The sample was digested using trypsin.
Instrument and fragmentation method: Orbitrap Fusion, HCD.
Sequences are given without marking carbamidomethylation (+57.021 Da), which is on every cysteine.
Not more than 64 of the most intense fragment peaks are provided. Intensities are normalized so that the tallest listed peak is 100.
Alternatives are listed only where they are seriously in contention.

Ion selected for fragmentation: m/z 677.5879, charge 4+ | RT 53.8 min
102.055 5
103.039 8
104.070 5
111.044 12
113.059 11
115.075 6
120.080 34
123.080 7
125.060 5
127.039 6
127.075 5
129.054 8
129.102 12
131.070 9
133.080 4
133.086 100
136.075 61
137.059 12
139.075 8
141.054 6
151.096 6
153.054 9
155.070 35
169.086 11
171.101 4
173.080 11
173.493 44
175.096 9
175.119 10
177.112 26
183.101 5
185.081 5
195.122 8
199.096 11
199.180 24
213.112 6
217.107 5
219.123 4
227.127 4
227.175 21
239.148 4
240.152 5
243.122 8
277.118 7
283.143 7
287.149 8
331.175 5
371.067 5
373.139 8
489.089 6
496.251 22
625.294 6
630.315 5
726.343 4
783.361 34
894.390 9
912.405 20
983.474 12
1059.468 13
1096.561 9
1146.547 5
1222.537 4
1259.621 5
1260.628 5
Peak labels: 175.12 (y1 +R) | 496.25 (y4 +GTY) | 625.29 (y5 +E) | 726.34 (y6 +T) | 783.36 (y7 +G) | 912.41 (y8 +E) | 1059.47 (y9 +F) | 1222.54 (y10 +Y) | 227.18 (b2 +IL) | 894.39 (y8-H2O) | 199.18 (a2) | 102.06 (immonium E) | 120.08 (immonium F) | 136.08 (immonium Y)
Sequence: ILYPALSAKGDDGALYFEGTEGTYR (90%)
Modifications: none
Monoisotopic mass: 2706.3177 Da
Intensity explained: 33%
Bonds covered: 9 of 24
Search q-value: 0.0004
Observed mass: 2706.322 Da